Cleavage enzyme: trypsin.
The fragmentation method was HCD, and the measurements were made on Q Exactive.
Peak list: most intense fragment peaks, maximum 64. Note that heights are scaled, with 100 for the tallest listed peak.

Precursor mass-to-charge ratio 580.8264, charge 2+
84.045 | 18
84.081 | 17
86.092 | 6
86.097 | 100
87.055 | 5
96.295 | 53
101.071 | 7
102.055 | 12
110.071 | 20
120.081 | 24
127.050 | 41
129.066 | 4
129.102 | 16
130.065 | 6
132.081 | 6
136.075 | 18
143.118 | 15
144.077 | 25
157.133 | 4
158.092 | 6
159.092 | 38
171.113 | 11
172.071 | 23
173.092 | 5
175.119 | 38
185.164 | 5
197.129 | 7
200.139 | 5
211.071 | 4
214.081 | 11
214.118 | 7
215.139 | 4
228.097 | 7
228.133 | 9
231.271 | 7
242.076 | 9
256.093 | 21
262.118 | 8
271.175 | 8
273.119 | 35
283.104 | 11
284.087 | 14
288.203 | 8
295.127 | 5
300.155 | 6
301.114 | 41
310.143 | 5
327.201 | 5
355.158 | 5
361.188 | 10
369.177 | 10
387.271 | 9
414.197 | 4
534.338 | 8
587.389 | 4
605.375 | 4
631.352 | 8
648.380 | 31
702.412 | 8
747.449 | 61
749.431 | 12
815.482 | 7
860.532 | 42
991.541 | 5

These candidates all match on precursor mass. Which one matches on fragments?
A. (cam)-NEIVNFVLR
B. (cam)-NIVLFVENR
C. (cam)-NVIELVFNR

(A)
The number of matched b and y ions is 10 for A, 2 for B and 3 for C.

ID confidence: fairly confident
Peak labels: y1 175.119, y2 288.203, y3 387.271, y4 534.338, y5 648.380, y6 747.449, y7 860.532, b1 172.071, b2 301.114, b3 414.197, y1-NH3 158.092, y2-NH3 271.175, y5-NH3 631.352, b2-H2O 283.104, b2-NH3 284.087, a1 144.077, a2 273.119, internal-VN 214.118, internal-NF 262.118, internal-IVN 327.201, internal-VNF 361.188, E-H2O immonium 84.045, L/I immonium 86.097, N immonium 87.055, E immonium 102.055, F immonium 120.081